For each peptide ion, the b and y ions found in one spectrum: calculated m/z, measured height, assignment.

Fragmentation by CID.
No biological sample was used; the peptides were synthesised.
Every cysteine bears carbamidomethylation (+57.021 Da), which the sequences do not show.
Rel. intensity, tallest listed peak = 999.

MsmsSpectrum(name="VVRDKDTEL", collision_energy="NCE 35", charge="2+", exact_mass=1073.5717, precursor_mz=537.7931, masses=np.array([199.144, 261.145, 299.687, 303.161, 355.245, 357.201, 362.192, 407.725, 438.725, 470.272, 472.246, 477.219, 488.259, 598.367, 605.314, 713.394, 720.341, 814.442, 876.442, 943.484, 975.511]), heights=np.array([82, 22, 20, 6, 202, 32, 43, 150, 34, 379, 999, 7, 42, 195, 175, 255, 131, 100, 84, 32, 7]), ion=["b2", "y2", "b5++", "y5++", "b3", "b6++", "y3", "b7++", "y7++", "b4", "b8++", "y4", "y8++", "b5", "y5", "b6", "y6", "b7", "y7", "b8", "y8"])

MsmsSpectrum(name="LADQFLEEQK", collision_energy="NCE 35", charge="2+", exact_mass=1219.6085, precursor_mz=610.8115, masses=np.array([185.128, 275.171, 300.155, 397.208, 404.214, 428.214, 461.237, 518.751, 533.257, 554.269, 575.282, 646.341, 688.366, 793.409, 817.409, 921.468, 946.452, 1036.495, 1074.510, 1107.532]), heights=np.array([119, 129, 184, 1, 349, 215, 29, 378, 922, 93, 431, 935, 467, 870, 392, 307, 181, 999, 297, 156]), ion=["b2", "y2", "b3", "y6++", "y3", "b4", "y7++", "y8++", "y4", "y9++", "b5", "y5", "b6", "y6", "b7", "y7", "b8", "y8", "b9", "y9"])

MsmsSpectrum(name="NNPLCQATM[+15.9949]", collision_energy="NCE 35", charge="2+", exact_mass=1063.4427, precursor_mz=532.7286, masses=np.array([166.053, 229.093, 267.101, 326.146, 338.138, 439.230, 466.197, 599.261, 626.227, 727.319, 739.311, 798.356, 836.364, 899.404, 950.407]), heights=np.array([286, 212, 401, 57, 723, 734, 999, 728, 914, 842, 49, 464, 222, 542, 34]), ion=["y1", "b2", "y2", "b3", "y3", "b4", "y4", "b5", "y5", "b6", "y6", "b7", "y7", "b8", "y8"])

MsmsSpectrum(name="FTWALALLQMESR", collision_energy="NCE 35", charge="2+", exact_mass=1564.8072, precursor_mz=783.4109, masses=np.array([249.123, 262.151, 382.192, 391.194, 435.203, 474.253, 506.240, 522.234, 566.313, 619.324, 650.293, 659.353, 690.361, 709.877, 763.377, 803.445, 876.461, 916.529, 947.498, 1044.588, 1060.582, 1131.619, 1175.628, 1304.671, 1317.698, 1391.703, 1418.746]), heights=np.array([19, 322, 72, 380, 98, 70, 278, 975, 65, 330, 990, 161, 726, 522, 999, 431, 425, 579, 635, 416, 242, 85, 283, 500, 123, 208, 139]), ion=["b2", "y2", "y6++", "y3", "b3", "y8++", "b4", "y4", "y10++", "b5", "y5", "y11++", "b6", "y12++", "y6", "b7", "y7", "b8", "y8", "b9", "y9", "y10", "b10", "b11", "y11", "b12", "y12"])

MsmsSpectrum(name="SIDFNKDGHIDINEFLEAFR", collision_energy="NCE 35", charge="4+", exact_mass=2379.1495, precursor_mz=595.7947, masses=np.array([175.119, 197.116, 201.123, 261.637, 316.150, 318.179, 322.187, 376.521, 391.713, 393.224, 439.206, 456.235, 490.572, 507.736, 513.256, 522.267, 559.274, 564.278, 569.798, 577.262, 582.609, 601.972, 620.304, 627.312, 635.351, 663.318, 678.333, 686.997, 705.357, 727.352, 735.355, 752.383, 782.420, 799.876, 820.384, 877.405, 902.455, 911.462, 929.952, 994.473, 1014.464, 1090.524, 1127.548, 1138.589, 1242.575, 1253.616, 1355.659, 1469.702]), heights=np.array([9, 1, 4, 21, 2, 90, 62, 1, 64, 207, 1, 6, 21, 2, 3, 538, 2, 4, 5, 21, 112, 1, 2, 1, 314, 118, 18, 71, 2, 8, 84, 1, 35, 999, 9, 1, 1, 4, 144, 29, 1, 1, 1, 1, 1, 1, 1, 1]), ion=["y1", "y3++", "b2", "y4++", "b3", "y5++", "y2", "b10+++", "y6++", "y3", "b8++", "y7++", "b13+++", "b9++", "y8++", "y4", "y14+++", "b10++", "y9++", "b5", "b15+++", "y15+++", "b16+++", "y10++", "y5", "b17+++", "b12++", "b18+++", "b6", "y18+++", "b13++", "y12++", "y6", "b14++", "b7", "b8", "y15++", "y7", "b16++", "b17++", "b9", "y18++", "b10", "y9", "b11", "y10", "b12", "b13"])

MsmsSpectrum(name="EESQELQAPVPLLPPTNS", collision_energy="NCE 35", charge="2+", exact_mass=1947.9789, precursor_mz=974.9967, masses=np.array([321.140, 346.124, 418.193, 474.183, 515.246, 603.226, 628.330, 716.310, 741.414, 838.467, 844.368, 915.405, 937.535, 1012.458, 1034.588, 1105.625, 1111.527, 1208.579, 1233.684, 1321.663, 1346.768, 1434.747, 1475.810, 1531.800, 1603.869, 1628.853, 1690.901, 1729.901]), heights=np.array([1, 3, 21, 9, 727, 38, 156, 95, 10, 613, 503, 330, 24, 4, 411, 720, 579, 2, 161, 224, 65, 999, 16, 12, 3, 1, 9, 9]), ion=["y3", "b3", "y4", "b4", "y5", "b5", "y6", "b6", "y7", "y8", "b7", "b8", "y9", "b9", "y10", "y11", "b10", "b11", "y12", "b12", "y13", "b13", "y14", "b14", "y15", "b15", "y16", "b16"])